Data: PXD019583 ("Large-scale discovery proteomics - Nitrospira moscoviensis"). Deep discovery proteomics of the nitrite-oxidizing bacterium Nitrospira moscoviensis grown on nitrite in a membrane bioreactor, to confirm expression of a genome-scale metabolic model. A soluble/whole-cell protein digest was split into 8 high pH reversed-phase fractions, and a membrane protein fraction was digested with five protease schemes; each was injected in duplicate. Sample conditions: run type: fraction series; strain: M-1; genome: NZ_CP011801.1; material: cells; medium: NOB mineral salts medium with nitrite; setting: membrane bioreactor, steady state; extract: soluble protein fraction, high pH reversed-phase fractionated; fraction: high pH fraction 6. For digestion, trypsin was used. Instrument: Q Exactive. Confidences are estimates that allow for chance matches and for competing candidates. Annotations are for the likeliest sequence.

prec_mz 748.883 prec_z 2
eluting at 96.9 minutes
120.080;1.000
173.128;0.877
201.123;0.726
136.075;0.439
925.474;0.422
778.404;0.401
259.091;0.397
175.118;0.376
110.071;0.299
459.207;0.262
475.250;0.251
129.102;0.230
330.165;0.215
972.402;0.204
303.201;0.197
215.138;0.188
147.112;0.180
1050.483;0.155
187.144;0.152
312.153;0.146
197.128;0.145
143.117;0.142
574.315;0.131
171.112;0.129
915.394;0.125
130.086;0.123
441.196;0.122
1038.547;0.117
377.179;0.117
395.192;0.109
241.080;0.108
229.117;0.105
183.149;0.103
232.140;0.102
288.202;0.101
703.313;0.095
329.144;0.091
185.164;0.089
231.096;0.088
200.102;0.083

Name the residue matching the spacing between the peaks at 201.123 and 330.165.
The interval measures 129.042 and matches glutamate (E), residue mass 129.043.

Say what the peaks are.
{"147.112": "y1 +K", "303.201": "y3 +GV", "475.250": "y5 +GD", "574.315": "y6 +V", "778.404": "y8 +GF", "925.474": "y9 +F", "201.123": "b2 +SL", "330.165": "b3 +E", "459.207": "b4 +E", "129.102": "y1-H2O", "130.086": "y1-NH3", "312.153": "b3-H2O", "441.196": "b4-H2O", "173.128": "a2", "231.096": "internal-EE-CO", "241.080": "internal-EE-H2O", "259.091": "internal-EE", "329.144": "internal-VGDG", "120.080": "imm F"}

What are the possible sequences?
  SLEEIFGFVGDGVK: 0.99

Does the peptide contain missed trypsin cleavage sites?
No missed cleavages.

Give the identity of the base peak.
The signal at m/z 120.080 is annotated imm F: the immonium ion of phenylalanine.

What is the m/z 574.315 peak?
The identity of the m/z 574.315 peak is y6: the last 6 residues (VGDGVK), charge 1+.